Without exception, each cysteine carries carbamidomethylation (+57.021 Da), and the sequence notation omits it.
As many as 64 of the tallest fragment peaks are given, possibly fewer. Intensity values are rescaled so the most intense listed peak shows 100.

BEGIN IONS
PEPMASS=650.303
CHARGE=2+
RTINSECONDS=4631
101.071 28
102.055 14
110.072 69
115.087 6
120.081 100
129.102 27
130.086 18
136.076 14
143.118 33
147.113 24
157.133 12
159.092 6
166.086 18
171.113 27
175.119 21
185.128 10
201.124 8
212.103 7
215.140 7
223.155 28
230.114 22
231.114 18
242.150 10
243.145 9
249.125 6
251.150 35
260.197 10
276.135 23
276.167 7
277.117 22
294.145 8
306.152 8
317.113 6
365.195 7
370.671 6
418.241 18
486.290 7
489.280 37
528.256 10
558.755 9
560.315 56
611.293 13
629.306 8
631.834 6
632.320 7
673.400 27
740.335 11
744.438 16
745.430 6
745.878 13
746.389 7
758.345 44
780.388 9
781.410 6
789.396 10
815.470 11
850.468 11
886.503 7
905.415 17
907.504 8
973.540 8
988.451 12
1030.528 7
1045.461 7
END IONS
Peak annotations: {"166.086": "y1", "294.145": "y2", "251.150": "b2", "365.195": "b3", "528.256": "b4", "629.306": "b5", "758.345": "b6", "905.415": "b7", "276.135": "y2-H2O", "277.117": "y2-NH3", "611.293": "b5-H2O", "306.152": "b5-H2O²⁺", "740.335": "b6-H2O", "370.671": "b6-H2O²⁺", "988.451": "b8-H2O", "558.755": "b9-H2O²⁺", "223.155": "a2", "212.103": "int. TQ-H2O", "230.114": "int. TQ", "231.114": "int. FT-H2O", "249.125": "int. FT", "101.071": "immonium Q", "102.055": "immonium E", "110.072": "immonium H", "120.081": "immonium F", "136.076": "immonium Y"}
Potential peptides:
* HLNYTEFTQF | 99%
PTMs: none | Chemical formula: C61H82N14O18 | Calculated mass: 1298.5932 Da | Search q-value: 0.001 | Protein match: Electrogenic aspartate/glutamate antiporter SLC25A12, mitochondrial (SLC25A12, O75746) | Protein positions: 144-153 | Residues whose order the peaks leave open: H1-L2

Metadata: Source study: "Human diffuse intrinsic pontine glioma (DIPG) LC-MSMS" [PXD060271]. organism=Homo sapiens. Conditions of this sample: material: cells; extract: anti-Flag immunoprecipitation. Proteins were subjected to digestion with trypsin. The instrument in this experiment was Q Exactive HF; ions were fragmented by HCD.